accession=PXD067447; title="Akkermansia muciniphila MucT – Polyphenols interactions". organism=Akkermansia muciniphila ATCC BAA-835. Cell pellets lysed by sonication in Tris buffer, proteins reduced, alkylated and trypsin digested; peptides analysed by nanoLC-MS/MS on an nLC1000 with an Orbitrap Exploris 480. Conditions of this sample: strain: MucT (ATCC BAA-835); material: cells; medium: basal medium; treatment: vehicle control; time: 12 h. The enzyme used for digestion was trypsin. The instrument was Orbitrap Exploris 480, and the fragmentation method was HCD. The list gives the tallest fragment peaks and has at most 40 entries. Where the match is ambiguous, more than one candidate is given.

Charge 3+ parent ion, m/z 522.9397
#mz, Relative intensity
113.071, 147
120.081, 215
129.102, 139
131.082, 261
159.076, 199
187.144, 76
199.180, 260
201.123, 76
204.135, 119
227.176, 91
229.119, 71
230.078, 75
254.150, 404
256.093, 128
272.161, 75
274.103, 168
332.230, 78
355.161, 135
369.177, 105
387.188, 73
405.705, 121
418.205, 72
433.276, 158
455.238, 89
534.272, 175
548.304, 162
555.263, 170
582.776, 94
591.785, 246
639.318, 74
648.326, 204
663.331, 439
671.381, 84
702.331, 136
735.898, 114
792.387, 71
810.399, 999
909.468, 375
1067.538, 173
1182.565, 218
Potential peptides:
* GTLLDGTVFDDTKGK	confident
Theoretical neutral mass: 1565.7937 Da
Precursor error: +2.3 ppm
Intensity explained: 86%
Backbone bonds with an ion: 11 of 14
Observed mass: 1565.797 Da
Order taken from the database: G1-T2, G6-T7, G14-K15
Peak identities:
| m/z | ion |
|---|---|
| 120.081 | immonium F |
| 129.102 | y1-H2O |
| 131.082 | a2 |
| 159.076 | b2 |
| 199.180 | internal LL-CO |
| 201.123 | internal TV |
| 204.135 | y2 |
| 227.176 | internal LL |
| 229.119 | internal LD |
| 254.150 | b3-H2O |
| 256.093 | internal DGT-H2O |
| 272.161 | b3 |
| 274.103 | internal DGT |
| 332.230 | y3 |
| 387.188 | internal LDGT |
| 405.705 | y7^2+ |
| 433.276 | y4 |
| 455.238 | y8^2+ |
| 534.272 | y10^2+ |
| 548.304 | y5 |
| 582.776 | y11-H2O^2+ |
| 591.785 | y11^2+ |
| 639.318 | y12-H2O^2+ |
| 648.326 | y12^2+ |
| 663.331 | y6 |
| 702.331 | b14-NH3^2+ |
| 792.387 | y7-H2O |
| 810.399 | y7 |
| 909.468 | y8 |
| 1067.538 | y10 |
| 1182.565 | y11 |